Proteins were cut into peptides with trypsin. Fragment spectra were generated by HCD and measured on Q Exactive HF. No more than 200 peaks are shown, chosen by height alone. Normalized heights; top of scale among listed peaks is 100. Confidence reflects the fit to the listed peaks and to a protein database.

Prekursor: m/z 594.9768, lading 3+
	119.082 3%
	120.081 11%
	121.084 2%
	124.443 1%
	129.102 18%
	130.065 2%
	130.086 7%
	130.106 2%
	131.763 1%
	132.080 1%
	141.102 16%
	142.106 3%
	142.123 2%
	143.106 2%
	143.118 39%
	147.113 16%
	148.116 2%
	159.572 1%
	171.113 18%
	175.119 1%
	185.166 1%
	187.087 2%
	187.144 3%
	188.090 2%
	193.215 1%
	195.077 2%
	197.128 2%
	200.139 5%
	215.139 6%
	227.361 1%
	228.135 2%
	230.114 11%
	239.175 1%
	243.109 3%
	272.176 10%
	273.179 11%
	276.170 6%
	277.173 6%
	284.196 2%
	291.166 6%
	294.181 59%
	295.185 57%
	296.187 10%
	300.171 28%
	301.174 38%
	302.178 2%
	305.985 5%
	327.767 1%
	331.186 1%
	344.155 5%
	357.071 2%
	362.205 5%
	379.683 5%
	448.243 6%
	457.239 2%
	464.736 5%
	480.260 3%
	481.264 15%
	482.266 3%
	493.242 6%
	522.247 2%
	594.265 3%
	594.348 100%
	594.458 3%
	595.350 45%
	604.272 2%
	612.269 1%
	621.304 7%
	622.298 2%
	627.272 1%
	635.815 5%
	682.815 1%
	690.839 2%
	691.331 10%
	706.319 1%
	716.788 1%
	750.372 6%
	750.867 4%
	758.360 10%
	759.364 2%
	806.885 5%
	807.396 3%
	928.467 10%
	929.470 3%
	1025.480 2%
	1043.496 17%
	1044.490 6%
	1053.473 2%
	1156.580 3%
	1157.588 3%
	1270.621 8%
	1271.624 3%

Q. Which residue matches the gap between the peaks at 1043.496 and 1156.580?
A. They sit 113.084 apart, and that matches leucine or isoleucine (L/I) (residue mass 113.084).

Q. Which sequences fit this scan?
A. AVITQNIDGLHQMAGSK
Probability correct: 0.99
Alternatives: none close

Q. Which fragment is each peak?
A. 129.102 y1-18, 130.086 y1-17, 130.106 y1-18 13C, 143.118 a2, 147.113 y1, 148.116 y1 13C, 171.113 b2, 284.196 b3, 291.166 y3, 344.155 int TQN, 362.205 y4, 379.683 y7(2+), 457.239 int ITQN, 464.736 y9(2+), 493.242 y5, 522.247 y10(2+), 604.272 y6-17, 621.304 y6, 635.815 y12(2+), 690.839 y13-18(2+), 691.331 y13-17(2+), 750.372 y14(2+), 750.867 y14(2+) 13C, 758.360 y7, 759.364 y7 13C, 928.467 y9, 929.470 y9 13C, 1025.480 y10-18, 1043.496 y10, 1044.490 y10 13C, 1156.580 y11, 1157.588 y11 13C, 1270.621 y12, 1271.624 y12 13C